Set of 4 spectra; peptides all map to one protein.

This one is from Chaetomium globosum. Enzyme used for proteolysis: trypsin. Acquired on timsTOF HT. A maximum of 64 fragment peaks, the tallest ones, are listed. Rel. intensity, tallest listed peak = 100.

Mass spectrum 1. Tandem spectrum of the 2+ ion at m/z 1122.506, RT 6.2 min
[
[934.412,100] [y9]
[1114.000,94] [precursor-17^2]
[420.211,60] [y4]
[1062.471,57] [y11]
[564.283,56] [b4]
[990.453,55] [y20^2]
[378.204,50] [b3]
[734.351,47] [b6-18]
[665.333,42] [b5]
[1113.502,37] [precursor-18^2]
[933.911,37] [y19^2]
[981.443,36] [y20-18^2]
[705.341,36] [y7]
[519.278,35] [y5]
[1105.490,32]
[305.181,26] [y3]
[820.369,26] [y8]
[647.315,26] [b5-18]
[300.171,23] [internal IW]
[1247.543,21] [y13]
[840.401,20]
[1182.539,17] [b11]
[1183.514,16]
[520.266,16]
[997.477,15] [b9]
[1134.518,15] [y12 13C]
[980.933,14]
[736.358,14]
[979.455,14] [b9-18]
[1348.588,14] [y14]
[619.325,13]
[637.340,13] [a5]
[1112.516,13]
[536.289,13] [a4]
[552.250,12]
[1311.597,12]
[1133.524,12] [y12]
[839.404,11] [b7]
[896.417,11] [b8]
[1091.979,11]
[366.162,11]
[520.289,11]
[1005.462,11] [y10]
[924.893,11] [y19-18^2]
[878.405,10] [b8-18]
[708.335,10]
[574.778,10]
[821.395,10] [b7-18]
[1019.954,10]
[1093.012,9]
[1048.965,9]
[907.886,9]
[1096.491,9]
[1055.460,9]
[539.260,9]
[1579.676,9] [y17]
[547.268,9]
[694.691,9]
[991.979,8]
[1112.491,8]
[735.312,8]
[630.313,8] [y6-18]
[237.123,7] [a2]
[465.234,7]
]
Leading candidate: TYIWTSSGTNAGANDGEVDASK 99%

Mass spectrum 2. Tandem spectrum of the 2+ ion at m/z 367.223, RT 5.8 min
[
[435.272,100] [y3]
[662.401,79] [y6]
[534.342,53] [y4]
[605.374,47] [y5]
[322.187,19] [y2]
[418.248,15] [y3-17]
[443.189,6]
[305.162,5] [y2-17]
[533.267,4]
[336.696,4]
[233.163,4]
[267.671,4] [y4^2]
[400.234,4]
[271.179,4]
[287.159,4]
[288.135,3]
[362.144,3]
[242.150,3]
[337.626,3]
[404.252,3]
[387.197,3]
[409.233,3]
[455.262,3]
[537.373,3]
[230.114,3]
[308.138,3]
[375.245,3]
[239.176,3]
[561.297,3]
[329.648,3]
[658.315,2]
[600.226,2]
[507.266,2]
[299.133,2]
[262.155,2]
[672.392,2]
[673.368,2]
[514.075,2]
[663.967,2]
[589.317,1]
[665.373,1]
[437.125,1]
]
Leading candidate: AGAVLFR 99%

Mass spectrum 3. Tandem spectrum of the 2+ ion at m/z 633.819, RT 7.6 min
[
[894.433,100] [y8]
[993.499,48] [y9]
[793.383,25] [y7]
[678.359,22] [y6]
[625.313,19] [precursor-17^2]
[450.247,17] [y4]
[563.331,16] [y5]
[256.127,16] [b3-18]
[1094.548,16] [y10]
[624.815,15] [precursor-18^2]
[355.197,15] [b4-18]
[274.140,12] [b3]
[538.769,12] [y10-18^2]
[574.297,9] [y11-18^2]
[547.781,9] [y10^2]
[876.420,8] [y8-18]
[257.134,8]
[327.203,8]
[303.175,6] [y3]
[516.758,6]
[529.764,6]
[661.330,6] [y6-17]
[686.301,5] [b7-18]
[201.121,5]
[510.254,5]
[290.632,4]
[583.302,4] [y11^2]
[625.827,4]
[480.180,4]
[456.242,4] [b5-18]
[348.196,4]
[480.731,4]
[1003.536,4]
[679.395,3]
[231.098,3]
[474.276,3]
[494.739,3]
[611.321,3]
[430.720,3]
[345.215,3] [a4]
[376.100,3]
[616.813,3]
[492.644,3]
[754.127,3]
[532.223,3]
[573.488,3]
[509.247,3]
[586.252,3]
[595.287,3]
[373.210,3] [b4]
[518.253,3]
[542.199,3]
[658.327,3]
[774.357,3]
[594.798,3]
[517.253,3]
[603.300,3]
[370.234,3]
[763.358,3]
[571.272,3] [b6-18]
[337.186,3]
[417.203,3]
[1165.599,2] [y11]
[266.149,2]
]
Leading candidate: TATVTDDLFGAR 99%

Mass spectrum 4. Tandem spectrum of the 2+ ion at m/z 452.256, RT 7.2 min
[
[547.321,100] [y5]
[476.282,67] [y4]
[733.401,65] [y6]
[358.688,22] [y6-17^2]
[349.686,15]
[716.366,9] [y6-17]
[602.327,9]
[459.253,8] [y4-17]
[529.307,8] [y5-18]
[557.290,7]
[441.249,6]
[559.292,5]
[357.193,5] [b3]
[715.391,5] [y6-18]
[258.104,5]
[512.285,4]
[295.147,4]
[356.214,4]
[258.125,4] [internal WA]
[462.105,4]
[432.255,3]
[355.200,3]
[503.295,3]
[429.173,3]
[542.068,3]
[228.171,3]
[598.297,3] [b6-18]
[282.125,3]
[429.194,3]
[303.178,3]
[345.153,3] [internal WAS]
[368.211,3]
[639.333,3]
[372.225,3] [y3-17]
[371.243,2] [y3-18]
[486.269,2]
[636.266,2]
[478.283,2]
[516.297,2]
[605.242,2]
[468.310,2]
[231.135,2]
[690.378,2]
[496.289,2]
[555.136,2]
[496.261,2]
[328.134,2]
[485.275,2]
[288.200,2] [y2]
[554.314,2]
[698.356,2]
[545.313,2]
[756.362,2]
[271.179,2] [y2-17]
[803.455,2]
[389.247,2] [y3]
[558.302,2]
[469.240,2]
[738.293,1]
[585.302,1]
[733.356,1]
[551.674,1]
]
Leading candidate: GIWASTLR 99%

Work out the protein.
Beta-xylosidase C-terminal Concanavalin A-like domain-containing protein (CHGG_05432, Q2H7D3).

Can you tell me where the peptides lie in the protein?
GIWASTLR (81-88), TYIWTSSGTNAGANDGEVDASK (107-128), TATVTDDLFGAR (350-361), AGAVLFR (390-396).

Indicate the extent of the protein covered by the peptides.
The sequence coverage is 49 of 455 residues, equal to 11%.